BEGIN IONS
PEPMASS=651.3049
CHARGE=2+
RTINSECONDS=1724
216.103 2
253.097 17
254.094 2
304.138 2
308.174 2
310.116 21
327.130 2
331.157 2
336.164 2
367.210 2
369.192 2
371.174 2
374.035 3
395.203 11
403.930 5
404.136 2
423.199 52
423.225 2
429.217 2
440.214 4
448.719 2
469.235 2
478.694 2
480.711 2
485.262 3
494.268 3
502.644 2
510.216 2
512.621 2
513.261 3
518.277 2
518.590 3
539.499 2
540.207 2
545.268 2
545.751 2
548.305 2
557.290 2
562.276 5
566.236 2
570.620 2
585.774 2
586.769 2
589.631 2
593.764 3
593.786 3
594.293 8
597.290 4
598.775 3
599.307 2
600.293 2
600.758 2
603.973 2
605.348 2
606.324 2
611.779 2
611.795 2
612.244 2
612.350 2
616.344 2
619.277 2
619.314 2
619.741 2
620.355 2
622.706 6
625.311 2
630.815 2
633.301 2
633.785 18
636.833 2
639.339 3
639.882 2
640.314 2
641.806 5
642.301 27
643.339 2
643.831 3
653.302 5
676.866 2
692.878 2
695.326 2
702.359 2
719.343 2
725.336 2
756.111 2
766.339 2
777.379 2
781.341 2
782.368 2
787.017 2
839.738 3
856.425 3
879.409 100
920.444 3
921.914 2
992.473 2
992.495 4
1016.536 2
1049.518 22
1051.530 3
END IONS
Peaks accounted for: 879.409 -> y7, 423.199 -> b4, 642.301 -> precursor-H2O^2, 1049.518 -> y9, 310.116 -> b3, 253.097 -> b2, 395.203 -> a4, 562.276 -> y4, 440.214 -> y7^2, 992.495 -> y8, 593.786 -> y10^2, 308.174 -> int(HGL), 782.368 -> y6, 725.336 -> y5
Candidate peptides: {"DHGLPGYNAW[Oxidation]R": 0.70, "something unlisted": 0.30}

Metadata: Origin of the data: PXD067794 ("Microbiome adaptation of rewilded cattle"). Taxon: Bos taurus. Sample details: material: feces; setting: rewilded free-ranging herd, forest and coastal foraging; extract: microbial cell protein, in-gel tryptic digest. Proteins were digested with trypsin. The spectra were recorded on timsTOF Pro.